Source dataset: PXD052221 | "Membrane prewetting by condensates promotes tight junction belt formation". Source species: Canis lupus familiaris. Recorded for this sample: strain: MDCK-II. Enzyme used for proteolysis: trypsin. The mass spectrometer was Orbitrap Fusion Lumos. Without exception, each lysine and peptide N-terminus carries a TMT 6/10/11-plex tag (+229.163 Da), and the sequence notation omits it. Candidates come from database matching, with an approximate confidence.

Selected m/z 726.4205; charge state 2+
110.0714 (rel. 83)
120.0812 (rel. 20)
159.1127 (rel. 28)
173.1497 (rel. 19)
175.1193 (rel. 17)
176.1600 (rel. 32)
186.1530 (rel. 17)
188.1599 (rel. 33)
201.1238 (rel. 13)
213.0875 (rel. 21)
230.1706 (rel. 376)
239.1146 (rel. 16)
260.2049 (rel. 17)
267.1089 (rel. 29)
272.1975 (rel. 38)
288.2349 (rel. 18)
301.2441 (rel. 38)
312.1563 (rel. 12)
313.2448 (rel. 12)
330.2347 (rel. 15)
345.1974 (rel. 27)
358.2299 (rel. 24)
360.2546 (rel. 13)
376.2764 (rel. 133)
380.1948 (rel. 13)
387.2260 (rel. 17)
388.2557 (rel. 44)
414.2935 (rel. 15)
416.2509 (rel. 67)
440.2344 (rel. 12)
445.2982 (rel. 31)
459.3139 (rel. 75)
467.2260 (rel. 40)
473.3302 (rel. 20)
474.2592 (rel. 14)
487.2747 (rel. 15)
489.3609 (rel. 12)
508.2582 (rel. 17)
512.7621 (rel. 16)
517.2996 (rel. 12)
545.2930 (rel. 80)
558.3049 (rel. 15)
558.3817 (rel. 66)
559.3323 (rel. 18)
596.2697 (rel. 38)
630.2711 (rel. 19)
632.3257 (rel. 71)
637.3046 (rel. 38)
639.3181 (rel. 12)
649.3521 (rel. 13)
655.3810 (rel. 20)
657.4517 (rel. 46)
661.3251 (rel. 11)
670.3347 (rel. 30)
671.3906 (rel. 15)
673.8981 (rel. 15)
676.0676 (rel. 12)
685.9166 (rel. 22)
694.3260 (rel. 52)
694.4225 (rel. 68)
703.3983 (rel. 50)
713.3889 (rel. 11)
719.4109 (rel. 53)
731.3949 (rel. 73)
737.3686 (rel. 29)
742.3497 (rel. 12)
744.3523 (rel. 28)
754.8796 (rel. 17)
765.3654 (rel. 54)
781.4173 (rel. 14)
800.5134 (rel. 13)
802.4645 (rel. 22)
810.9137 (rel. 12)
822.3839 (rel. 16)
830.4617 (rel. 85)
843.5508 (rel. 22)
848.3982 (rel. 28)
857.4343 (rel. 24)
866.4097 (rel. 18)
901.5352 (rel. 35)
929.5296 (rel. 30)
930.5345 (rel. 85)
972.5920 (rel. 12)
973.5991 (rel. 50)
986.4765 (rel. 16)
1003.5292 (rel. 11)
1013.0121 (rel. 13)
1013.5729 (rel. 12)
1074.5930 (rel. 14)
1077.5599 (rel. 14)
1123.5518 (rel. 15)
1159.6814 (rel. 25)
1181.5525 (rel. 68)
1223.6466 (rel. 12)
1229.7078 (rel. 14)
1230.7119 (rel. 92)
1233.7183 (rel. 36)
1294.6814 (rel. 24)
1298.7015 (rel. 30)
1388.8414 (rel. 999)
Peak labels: 376.28 -> y1 +K, 416.25 -> b1 +W, 545.29 -> b2 +E, 632.33 -> b3 +S, 731.39 -> b4 +V, 830.46 -> b5 +V, 929.53 -> b6 +V, 459.31 -> y2-64, 558.38 -> y3-64, 657.45 -> y4-64, 843.55 -> y6-64, 972.59 -> y7-64, 713.39 -> b4-18, 388.26 -> a1, 517.30 -> a2, 703.40 -> a4, 802.46 -> a5, 901.54 -> a6, 694.42 -> precursor-64^2+, 230.17 -> cleaved tag
Call: WESVVVM(ox)K
Estimated confidence: 0.90
Mods: oxidation on M7
Precursor error: +0.3 ppm
Matched intensity: 32%
Organism: Canis lupus
Precursor neutral mass: 1450.826 Da
Residues whose order the peaks leave open: none